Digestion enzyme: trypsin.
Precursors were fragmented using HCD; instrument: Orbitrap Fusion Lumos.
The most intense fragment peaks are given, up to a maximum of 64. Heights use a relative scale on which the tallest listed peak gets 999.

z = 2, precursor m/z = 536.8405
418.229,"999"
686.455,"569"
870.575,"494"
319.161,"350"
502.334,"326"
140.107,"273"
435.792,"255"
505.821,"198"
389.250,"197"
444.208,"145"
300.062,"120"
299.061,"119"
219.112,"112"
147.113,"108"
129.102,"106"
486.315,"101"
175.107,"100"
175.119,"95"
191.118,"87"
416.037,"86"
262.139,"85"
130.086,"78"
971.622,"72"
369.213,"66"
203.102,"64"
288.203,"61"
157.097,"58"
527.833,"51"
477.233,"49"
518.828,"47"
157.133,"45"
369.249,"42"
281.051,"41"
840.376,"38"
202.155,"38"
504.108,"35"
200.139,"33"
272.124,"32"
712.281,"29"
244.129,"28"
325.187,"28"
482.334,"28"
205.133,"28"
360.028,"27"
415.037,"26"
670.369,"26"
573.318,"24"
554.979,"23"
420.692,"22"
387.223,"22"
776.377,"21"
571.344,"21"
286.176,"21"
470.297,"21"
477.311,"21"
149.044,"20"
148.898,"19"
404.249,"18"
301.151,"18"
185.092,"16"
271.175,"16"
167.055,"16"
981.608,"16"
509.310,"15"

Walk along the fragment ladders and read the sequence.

The neutral mass is 1071.666 Da for the 2+ precursor at m/z 536.8405.

Series: y; read from: C-terminus; start: water plus a proton (19.018):
y1 175.119: +156.101 = R
y2 288.203: +113.084 = L/I
y3 389.250: +101.047 = T
y4 502.334: +113.084 = L/I
y ion 686.455: +184.121 = maybe A + L/I; order not shown
y ion 870.575: +184.120 = maybe A + L/I; order not shown
y ion 971.622: +101.047 = T
Difference between MH+ and the last y ion: 101.05 = T

Reading from the N-terminal end, the b series starts at a proton (1.007):
b2 203.102: +202.095 = maybe A + M, or C + V, or T + T; order not shown
b ion 387.223: +184.121 = maybe A + L/I; order not shown
b ion 571.344: +184.121 = maybe A + L/I; order not shown

Sequence with mass gaps: TT[184.121][184.121]LTLR. Mass does not tell L from I, so L stands for either.

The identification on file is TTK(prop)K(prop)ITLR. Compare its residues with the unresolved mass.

The gap of 184.121 is K(prop), calculated 184.121.
The gap of 184.121 is K(prop), calculated 184.121.
Calculated mass 1071.665 Da; observed 1071.666 Da.

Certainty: strong, 90%
Labelled peaks:
y5: 686.455
y6: 870.575
y4: 502.334
y6^2+: 435.792
y3: 389.250
y7^2+: 486.315
a2: 175.107
y1: 175.119
y7: 971.622
b3-H2O: 369.213
b2: 203.102
y2: 288.203
prec-H2O^2+: 527.833
internal K(prop)K(prop): 369.249
internal K(prop)K(prop)I: 482.334
b3: 387.223
b4: 571.344
b4^2+: 286.176
internal TK(prop)K(prop): 470.297
y7-H2O^2+: 477.311
b2-H2O: 185.092
y2-NH3: 271.175